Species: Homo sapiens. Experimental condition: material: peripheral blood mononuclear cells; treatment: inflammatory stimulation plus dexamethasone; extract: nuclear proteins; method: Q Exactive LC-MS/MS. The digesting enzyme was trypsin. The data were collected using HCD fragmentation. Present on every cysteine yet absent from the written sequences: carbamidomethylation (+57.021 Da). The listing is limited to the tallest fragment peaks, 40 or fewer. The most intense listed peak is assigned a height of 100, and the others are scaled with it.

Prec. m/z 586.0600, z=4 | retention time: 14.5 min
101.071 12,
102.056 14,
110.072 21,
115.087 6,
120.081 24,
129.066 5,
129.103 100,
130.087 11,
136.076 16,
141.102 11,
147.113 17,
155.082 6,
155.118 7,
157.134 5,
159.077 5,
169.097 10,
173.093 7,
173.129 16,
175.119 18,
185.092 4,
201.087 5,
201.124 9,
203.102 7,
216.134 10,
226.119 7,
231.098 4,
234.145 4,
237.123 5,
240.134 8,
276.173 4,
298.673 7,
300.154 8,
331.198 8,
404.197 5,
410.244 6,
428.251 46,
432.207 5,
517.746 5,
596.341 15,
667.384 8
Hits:
- LSSKEPNQKDDGVFKAPAPPSK picked at isotope +1, probable
Chemical formula: C103H166N28O34; Species: Homo sapiens; Residues whose order the peaks leave open: L1-S2, S3-K15, P17-A18
Peak annotations: Imm-Q = 101.071; Imm-E = 102.056; Imm-F = 120.081; y1-H2O = 129.103; y1-NH3 = 130.087; y1 = 147.113; a2 = 173.129; b2 = 201.124; y2-H2O = 216.134; y2 = 234.145; int APA = 240.134; y6²⁺ = 298.673; y3 = 331.198; y4-H2O = 410.244; y4 = 428.251; int SSKE = 432.207; y6 = 596.341; y7 = 667.384